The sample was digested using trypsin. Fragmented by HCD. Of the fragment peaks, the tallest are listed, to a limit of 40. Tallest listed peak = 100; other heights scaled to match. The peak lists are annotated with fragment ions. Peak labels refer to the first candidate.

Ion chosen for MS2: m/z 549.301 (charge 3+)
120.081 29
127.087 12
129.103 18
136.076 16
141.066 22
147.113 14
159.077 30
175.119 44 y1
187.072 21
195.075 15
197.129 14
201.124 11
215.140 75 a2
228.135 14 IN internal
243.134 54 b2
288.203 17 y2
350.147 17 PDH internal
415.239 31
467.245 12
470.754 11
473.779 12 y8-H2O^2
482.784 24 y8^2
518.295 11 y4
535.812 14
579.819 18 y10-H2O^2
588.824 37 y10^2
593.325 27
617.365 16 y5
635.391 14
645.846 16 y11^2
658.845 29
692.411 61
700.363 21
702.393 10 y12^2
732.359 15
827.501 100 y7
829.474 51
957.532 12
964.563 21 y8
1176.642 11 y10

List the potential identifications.
LEINPDHPIVETLR
Posterior probability: 99%